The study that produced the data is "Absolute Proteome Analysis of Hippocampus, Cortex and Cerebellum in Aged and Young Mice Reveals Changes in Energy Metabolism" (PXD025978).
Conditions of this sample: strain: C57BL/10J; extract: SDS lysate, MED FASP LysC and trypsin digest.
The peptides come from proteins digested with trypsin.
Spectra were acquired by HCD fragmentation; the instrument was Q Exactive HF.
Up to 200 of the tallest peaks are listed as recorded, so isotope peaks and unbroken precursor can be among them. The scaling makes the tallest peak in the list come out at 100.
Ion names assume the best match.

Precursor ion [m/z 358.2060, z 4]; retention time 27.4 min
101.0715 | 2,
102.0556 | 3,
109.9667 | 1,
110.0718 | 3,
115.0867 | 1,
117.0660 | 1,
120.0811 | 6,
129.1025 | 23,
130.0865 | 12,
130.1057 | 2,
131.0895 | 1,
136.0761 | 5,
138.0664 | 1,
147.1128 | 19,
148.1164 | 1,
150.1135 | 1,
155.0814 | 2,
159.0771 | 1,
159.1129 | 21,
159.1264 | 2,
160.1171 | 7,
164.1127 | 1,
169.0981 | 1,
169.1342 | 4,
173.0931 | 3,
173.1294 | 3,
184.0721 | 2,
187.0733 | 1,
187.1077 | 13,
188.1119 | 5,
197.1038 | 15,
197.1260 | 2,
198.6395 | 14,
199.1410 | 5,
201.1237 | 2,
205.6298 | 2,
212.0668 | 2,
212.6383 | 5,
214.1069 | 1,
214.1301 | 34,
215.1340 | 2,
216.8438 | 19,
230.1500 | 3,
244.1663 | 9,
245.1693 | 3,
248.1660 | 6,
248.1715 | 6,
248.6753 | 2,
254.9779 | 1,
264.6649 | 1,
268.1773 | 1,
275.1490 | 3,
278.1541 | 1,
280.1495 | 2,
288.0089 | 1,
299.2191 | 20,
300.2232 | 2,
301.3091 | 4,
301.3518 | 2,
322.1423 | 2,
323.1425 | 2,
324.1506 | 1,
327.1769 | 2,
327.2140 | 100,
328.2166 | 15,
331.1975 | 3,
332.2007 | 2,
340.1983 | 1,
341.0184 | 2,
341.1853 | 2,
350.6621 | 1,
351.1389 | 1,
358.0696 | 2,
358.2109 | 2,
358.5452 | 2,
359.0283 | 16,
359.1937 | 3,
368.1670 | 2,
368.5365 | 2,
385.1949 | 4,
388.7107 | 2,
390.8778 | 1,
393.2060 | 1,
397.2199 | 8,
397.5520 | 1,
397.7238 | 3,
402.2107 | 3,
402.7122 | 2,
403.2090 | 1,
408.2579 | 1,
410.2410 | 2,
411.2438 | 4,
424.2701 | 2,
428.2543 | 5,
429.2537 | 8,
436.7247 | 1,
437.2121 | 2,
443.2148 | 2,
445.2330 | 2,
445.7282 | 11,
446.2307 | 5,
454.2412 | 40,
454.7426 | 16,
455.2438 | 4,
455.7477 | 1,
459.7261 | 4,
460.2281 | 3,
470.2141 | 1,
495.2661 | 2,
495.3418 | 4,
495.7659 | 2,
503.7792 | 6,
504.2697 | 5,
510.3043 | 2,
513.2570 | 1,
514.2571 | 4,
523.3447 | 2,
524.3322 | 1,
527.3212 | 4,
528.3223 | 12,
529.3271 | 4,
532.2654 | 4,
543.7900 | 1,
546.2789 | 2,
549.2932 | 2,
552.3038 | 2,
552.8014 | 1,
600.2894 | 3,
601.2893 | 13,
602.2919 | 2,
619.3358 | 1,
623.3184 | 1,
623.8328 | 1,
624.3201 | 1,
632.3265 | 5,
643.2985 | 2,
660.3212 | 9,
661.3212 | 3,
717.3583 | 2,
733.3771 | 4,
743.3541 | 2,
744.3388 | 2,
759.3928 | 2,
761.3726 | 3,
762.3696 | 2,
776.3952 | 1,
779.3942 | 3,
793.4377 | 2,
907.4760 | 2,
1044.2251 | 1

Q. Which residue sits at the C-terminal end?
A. K = lysine.

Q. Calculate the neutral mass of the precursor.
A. 1428.795 Da, where the mass equals 4 times (m/z − 1.00728).

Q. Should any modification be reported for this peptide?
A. No, none.

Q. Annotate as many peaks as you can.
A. {"101.0715": "imm. Q", "120.0811": "imm. F", "129.1025": "y1-H2O+", "130.0865": "y1-NH3+", "130.1057": "y1-H2O+ isotope", "131.0895": "y1-NH3+ isotope", "147.1128": "y1+", "148.1164": "y1+ isotope", "164.1127": "b3++", "197.1038": "b2-NH3+", "212.6383": "b4++", "214.1301": "b2+", "215.1340": "b2+ isotope", "230.1500": "y2-H2O+", "299.2191": "a3+", "300.2232": "a3+ isotope", "327.2140": "b3+", "328.2166": "b3+ isotope", "331.1975": "y5-H2O++", "340.1983": "y5++", "358.2109": "y3-H2O+", "368.5365": "y9+++", "385.1949": "int. NNR", "388.7107": "y6-NH3++", "397.2199": "y6++", "397.7238": "y6++ isotope", "424.2701": "b4+", "445.2330": "y7-H2O++", "445.7282": "y7-NH3++", "446.2307": "y7-NH3++ isotope", "454.2412": "y7++", "454.7426": "y7++ isotope", "455.2438": "y7++ 2nd isotope", "455.7477": "y7++ 3rd isotope", "495.2661": "y8-NH3++", "495.7659": "y8-NH3++ isotope", "503.7792": "y8++", "532.2654": "int. NNRF", "543.7900": "y9-NH3++", "546.2789": "int. NRFQ", "552.3038": "y9++", "552.8014": "y9++ isotope", "793.4377": "y6+", "907.4760": "y7+"}

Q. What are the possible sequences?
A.
1) GRIPVNNRFQTK	confident, 99%

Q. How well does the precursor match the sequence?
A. By calculation the m/z is 358.2060, which means an error of -0.1 ppm.